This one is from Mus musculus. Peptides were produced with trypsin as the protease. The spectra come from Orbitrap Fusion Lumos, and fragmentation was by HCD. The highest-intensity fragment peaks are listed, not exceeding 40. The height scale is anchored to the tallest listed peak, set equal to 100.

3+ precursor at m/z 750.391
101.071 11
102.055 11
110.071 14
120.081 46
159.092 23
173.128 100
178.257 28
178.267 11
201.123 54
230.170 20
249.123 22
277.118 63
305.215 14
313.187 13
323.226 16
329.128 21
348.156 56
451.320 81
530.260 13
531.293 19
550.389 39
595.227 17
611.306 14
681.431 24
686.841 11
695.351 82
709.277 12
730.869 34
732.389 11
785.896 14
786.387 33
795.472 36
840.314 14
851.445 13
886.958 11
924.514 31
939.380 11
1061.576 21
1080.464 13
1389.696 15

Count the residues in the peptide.
Residues: 17.

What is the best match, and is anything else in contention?
  TVFEALQAPAC(+57.02)HENMVK(+304.21) | fairly high

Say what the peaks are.
451.320	y(1)
550.389	y(2)
681.431	y(3)
795.472	y(4)
924.514	y(5)
1061.576	y(6)
531.293	y(6) 2+
611.306	y(7) 2+
1389.696	y(9)
695.351	y(9) 2+
730.869	y(10) 2+
851.445	y(12) 2+
886.958	y(13) 2+
201.123	b(2)
686.841	y(9)-NH3 2+
785.896	y(11)-H2O 2+
786.387	y(11)-NH3 2+
530.260	b(5)-H2O
173.128	a(2)
249.123	internal-FE-CO
277.118	internal-FE
313.187	internal-ALQ
329.128	internal-PAC(+57.02)
348.156	internal-FEA
595.227	internal-PAC(+57.02)HE
709.277	internal-PAC(+57.02)HEN
101.071	immonium Q
102.055	immonium E
110.071	immonium H
120.081	immonium F
305.215	tag ion